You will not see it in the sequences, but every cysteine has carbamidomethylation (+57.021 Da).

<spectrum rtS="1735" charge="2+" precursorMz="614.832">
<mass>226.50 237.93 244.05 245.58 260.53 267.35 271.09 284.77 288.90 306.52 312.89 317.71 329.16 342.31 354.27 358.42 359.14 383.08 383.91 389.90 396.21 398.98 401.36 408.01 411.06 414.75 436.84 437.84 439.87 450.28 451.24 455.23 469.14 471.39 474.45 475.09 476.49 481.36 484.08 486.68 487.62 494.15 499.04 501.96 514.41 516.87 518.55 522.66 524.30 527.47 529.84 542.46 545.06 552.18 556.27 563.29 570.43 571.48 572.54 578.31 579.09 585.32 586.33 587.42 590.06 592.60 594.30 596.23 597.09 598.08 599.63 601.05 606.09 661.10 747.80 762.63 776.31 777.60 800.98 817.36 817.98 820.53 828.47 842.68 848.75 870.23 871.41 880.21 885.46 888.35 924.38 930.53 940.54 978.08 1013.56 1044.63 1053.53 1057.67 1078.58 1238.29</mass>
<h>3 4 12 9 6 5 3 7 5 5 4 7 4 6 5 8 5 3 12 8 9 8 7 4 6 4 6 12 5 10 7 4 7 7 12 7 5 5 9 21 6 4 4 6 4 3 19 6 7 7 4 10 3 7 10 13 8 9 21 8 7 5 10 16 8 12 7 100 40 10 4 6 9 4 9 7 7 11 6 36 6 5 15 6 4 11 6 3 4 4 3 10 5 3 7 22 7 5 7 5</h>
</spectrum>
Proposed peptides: {"LANIDDGELIR": "90%"}
Monoisotopic mass: 1227.6459 Da; Explained intensity: 15%; Bond coverage: 6 of 10; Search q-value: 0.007; Source protein: Uncharacterized protein (C8U37_107109, A0A2T5ILQ3); Location: 70-80; Taxon: Trichococcus patagoniensis; Residues the ladder does not order: L1-A2, G7-E8, L9-R11
Marked peaks: y3+ at 401.36, y5+ at 587.42, y7+ at 817.36, y8+ at 930.53, y9+ at 1044.63, b5+ at 527.47, b8+ at 828.47, y5-NH3+ at 570.43, precursor-H2O++ at 606.09

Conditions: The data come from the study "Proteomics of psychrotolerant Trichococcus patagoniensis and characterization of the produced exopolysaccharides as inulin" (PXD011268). Taxonomy: Trichococcus patagoniensis. Sample details: strain: DSM 18806T; material: cells; treatment: growth at 30 °C; extract: French press lysate, in-gel tryptic digest; fraction: gel slice c. Protease for the digest: trypsin. How were the spectra acquired? On LTQ Orbitrap, using CID. Fragments were measured at unit resolution, so match them within 0.5 m/z.